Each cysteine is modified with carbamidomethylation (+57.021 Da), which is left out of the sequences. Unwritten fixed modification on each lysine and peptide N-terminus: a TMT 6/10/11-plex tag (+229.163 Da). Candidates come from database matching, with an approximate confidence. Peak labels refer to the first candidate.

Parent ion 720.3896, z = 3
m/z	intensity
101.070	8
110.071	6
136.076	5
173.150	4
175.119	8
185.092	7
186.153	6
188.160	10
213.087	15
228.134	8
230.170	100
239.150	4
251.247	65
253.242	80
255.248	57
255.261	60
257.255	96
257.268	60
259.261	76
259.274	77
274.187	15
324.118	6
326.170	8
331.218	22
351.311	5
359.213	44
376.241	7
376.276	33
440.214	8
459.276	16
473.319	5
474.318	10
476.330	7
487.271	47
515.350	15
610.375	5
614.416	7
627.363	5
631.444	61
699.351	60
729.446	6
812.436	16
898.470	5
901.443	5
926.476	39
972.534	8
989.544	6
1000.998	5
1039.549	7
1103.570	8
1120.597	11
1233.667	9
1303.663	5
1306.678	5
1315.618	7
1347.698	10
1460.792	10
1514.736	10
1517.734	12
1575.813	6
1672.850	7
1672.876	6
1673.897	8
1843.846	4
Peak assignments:
  101.070 Q immonium
  230.170 intact tag
  326.170 internal PDL
  331.218 a(1)
  359.213 b(1)
  376.276 y(1)
  440.214 internal PDLN
  459.276 a(2)
  487.271 b(2)
  515.350 y(2)-NH3
  614.416 y(3)-NH3
  631.444 y(3)
  699.351 b(4)
  729.446 y(4)-NH3
  812.436 b(5)
  926.476 b(6)
  972.534 y(6)-NH3
  989.544 y(6)
  1039.549 b(7)
  1103.570 y(7)-NH3
  1120.597 y(7)
  1233.667 y(8)
  1460.792 y(10)
  1575.813 y(11)
  1672.876 y(12)
Assignment: EQPDLNLMNEDVRK
Chance of being right: 99%
Modifications: only the fixed ones
Theoretical neutral mass: 2158.1458 Da
Intensity explained: 41%
Bonds covered: 10 of 13
From protein: Solute carrier family 3 (Neutral and basic amino acid transporter), member 1 (MGAL_10B091771, A0A8B6HKA7)

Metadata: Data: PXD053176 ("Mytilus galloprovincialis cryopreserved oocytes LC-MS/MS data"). Source organism: Mytilus galloprovincialis. Sample details: material: oocytes; multiplexed conditions: seawater control, DMSO 1.5 M, ethylene glycol 1.5 M, each cryoprotectant with flash freezing or monitored slow freezing; fraction: 3. The peptides result from digestion with trypsin. Run on LTQ Orbitrap Elite.